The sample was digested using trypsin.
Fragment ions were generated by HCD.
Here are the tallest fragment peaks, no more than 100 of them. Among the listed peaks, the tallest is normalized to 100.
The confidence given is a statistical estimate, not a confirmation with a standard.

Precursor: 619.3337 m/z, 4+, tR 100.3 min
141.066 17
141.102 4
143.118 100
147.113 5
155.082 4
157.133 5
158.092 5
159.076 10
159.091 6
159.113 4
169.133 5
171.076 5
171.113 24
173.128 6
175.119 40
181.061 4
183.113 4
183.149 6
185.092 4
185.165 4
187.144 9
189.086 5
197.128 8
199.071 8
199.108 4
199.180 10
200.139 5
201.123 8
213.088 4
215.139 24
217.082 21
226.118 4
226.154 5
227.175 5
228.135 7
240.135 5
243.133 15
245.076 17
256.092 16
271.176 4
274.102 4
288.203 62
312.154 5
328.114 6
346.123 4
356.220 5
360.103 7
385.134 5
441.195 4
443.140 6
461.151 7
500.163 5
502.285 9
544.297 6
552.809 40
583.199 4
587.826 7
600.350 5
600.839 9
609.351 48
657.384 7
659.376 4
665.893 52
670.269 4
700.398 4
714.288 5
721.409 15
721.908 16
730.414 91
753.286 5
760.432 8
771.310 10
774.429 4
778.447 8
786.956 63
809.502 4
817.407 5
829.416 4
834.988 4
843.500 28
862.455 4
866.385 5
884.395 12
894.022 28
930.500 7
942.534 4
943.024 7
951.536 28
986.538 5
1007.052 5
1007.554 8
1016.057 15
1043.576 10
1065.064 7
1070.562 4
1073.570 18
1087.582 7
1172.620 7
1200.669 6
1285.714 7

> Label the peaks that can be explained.
175.119  y1 +R
288.203  y2 +I
760.432  y6
502.285  y8^2 +SR
552.809  y9^2 +T
609.351  y10^2 +L
665.893  y11^2 +I
730.414  y12^2 +E
786.956  y13^2 +I
843.500  y14^2 +L
894.022  y15^2 +T
951.536  y16^2 +D
1016.057  y17^2 +E
1073.570  y18^2 +D
171.113  b2 +GL
228.135  b3 +G
158.092  y1-17
271.176  y2-17
986.538  y8-17
1087.582  y9-17
544.297  y9-17^2
1200.669  y10-17
600.350  y10-18^2
600.839  y10-17^2
657.384  y11-17^2
721.409  y12-18^2
721.908  y12-17^2
778.447  y13-17^2
834.988  y14-17^2
942.534  y16-18^2
943.024  y16-17^2
1007.052  y17-18^2
1065.064  y18-17^2
670.269  b7-18
771.310  b8-18
884.395  b9-18
143.118  a2
200.139  a3
141.066  int GT-18
159.076  int GT
171.076  int TS-18
187.144  int TL-28
189.086  int TS
197.128  int TL-18
199.071  int TD-18
199.180  int LI-28
215.139  int TL
217.082  int TD
227.175  int LI
243.133  int IE
245.076  int DE
256.092  int GTD-18
274.102  int GTD
328.114  int TDE-18
346.123  int TDE
356.220  int LIE
360.103  int DED
461.151  int TDED
1007.554  y17-18^2 iso1

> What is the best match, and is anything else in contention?
GLGTDEDTLIEILTSRTNKEIR
How sure: 0.99
Other contenders: none

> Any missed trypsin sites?
Number missed: 2, directly after R16 and K19.

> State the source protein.
Annexin A1 (ANXA1, Q8HZM6), residues 129 to 150; it is shared, with other genes numbering 1.